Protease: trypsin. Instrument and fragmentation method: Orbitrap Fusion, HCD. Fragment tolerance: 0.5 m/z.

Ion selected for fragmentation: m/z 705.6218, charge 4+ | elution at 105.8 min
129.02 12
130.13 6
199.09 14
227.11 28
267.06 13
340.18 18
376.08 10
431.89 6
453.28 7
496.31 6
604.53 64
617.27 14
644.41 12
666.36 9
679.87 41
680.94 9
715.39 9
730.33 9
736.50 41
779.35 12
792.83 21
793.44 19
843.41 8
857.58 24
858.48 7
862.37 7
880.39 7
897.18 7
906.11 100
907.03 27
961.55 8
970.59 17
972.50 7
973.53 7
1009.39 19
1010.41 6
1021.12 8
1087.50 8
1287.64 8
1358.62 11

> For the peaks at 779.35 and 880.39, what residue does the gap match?
The peaks are 101.04 apart, matching threonine (T) with residue mass 101.05.

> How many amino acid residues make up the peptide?
Residue count: 24.

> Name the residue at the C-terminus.
Lysine, K.

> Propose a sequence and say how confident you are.
MYKENITEPEILASLDELIGRWAK 99%

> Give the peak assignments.
y1-H2O 129.02, a2 267.06, y16^3 604.53, y5 617.27, y11^2 644.41, b5 666.36, y12^2 679.87, y6 730.33, y13^2 736.50, b6 779.35, y14^2 792.83, y7 843.41, y15^2 857.58, b7-H2O 862.37, b7 880.39, y16^2 906.11, y17-H2O^2 961.55, y17^2 970.59, y8 972.50, b8 1009.39, b8 M+1 1010.41, y18^2 1021.12, y9 1087.50, y11 1287.64, y12 1358.62

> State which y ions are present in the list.
y5, y6, y7, y8, y9, y11, y12, y13, y14, y15, y16, y17 and y18.

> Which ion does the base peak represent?
m/z 906.11 is y16^2: the last 16 residues (PEILASLDELIGRWAK), charge 2+.

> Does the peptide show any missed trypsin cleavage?
2, on the C-terminal side of K3 and R21.

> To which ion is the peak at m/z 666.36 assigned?
The signal at m/z 666.36 is annotated b5: the first 5 residues (MYKEN), charge 1+.